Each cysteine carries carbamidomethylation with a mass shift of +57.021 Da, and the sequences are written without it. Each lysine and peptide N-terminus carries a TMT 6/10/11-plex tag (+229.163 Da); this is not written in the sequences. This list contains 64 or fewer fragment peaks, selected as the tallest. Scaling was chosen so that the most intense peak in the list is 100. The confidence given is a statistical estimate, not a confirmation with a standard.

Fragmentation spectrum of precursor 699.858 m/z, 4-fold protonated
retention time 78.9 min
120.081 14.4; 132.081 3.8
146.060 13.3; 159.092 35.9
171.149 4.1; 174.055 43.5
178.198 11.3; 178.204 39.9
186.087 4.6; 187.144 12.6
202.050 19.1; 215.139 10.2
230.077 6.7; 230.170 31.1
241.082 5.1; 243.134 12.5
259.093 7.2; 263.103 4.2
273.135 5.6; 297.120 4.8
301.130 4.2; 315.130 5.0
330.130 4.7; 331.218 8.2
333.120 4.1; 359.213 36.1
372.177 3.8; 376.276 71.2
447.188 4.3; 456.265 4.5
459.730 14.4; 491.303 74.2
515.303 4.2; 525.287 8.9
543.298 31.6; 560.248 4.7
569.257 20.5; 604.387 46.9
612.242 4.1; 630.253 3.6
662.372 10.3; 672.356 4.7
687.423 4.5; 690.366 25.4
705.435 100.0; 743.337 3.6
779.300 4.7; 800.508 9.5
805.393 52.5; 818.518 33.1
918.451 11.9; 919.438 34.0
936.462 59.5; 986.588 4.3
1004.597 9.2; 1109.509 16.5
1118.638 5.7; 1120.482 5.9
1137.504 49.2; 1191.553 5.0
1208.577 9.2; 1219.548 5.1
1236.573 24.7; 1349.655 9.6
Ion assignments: 376.276 = y1 +K, 491.303 = y2 +D, 604.387 = y3 +L, 705.435 = y4 +T, 818.518 = y5 +L, 1004.597 = y6 +W, 1118.638 = y7 +N, 359.213 = b1 +E, 456.265 = b2 +P, 543.298 = b3 +S, 690.366 = b4 +F, 805.393 = b5 +D, 919.438 = b6 +N, 1137.504 = b7 +W[Dioxidation], 1236.573 = b8 +V, 1349.655 = b9 +I, 687.423 = y4-H2O, 800.508 = y5-H2O, 986.588 = y6-H2O, 525.287 = b3-H2O, 672.356 = b4-H2O, 1120.482 = b7-NH3, 1219.548 = b8-NH3, 331.218 = a1, 515.303 = a3, 662.372 = a4, 1109.509 = a7, 1208.577 = a8, 186.087 = internal AN, 187.144 = internal LT-CO, 215.139 = internal LT, 230.077 = internal DN, 241.082 = internal EE-H2O, 243.134 = internal IE, 259.093 = internal EE, 263.103 = internal FD, 273.135 = internal NW-CO, 297.120 = internal EAN-H2O, 301.130 = internal NW, 315.130 = internal EAN, 330.130 = internal EEA, 333.120 = internal NW[Dioxidation], 372.177 = internal IEE, 447.188 = internal PSFD, 779.300 = internal PSFDNW[Dioxidation], 120.081 = immonium F, 159.092 = immonium W, 230.170 = cleaved tag
Top candidate: EPSFDNW[Dioxidation]VIEEANWLTLDK
Certainty: 0.90
Other contenders: none found
Molecular formula: C122[13C]8H192N26[15N]2O40
Theoretical neutral mass: 2795.4060 Da
Share of listed intensity explained: 77%
Organism: Mus musculus
Precursor neutral mass: 2795.403 Da
Residues whose order the peaks leave open: E10-A12

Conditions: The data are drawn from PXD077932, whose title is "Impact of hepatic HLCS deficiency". organism=Mus musculus. Experimental condition: run type: fraction series; material: liver; genotype: Hlcs floxed; time: 24 h fasted; tmt mix: eGFP-injected control and iCre-injected Hlcs liver knockout; fraction: 5. Digestion enzyme: trypsin. Acquisition: HCD on Orbitrap Fusion Lumos.